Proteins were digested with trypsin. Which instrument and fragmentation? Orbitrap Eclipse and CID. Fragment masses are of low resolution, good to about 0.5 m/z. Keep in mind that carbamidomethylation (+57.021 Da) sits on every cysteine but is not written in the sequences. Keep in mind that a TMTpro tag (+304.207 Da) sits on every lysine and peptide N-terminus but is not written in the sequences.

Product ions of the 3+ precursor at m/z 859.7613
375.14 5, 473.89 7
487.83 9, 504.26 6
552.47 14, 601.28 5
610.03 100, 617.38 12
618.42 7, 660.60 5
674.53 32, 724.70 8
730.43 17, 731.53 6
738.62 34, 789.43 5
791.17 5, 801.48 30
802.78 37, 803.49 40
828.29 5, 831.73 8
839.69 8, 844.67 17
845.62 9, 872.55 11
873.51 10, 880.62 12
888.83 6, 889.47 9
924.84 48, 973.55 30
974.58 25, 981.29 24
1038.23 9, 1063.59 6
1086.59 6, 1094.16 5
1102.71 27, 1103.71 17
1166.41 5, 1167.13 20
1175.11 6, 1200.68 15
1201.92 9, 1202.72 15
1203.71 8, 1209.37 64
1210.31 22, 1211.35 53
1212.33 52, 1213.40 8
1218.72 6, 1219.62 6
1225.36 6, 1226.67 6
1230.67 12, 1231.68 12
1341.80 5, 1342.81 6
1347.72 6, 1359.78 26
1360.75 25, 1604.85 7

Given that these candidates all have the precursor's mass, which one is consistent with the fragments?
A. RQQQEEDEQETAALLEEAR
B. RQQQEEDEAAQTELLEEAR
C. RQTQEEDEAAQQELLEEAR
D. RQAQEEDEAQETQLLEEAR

Option: A; peptide: RQQQEEDEQETAALLEEAR. Matched b and y ions by option: 26 for A, 20 for B, 12 for C and 9 for D.

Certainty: almost certain, 99%
What each peak is: y3+ 375.14; y4+ 504.26; b7++ 610.03; y5+ 617.38; b8++ 674.53; y6+ 730.43; y6+ 13C 731.53; b9++ 738.62; y7+ 801.48; b10++ or y14++ 802.78; b11-H2O++ 844.67; y8+ 872.55; b12++ 888.83; b13++ 924.84; y9+ 973.55; b14++ 981.29; b6-NH3+ 1086.59; y10+ 1102.71; b7-H2O+ 1200.68; b7+ 1218.72; y11+ 1230.67; y12-H2O+ 1341.80; b8+ 1347.72; y12+ 1359.78; y12+ 13C 1360.75; b10+ 1604.85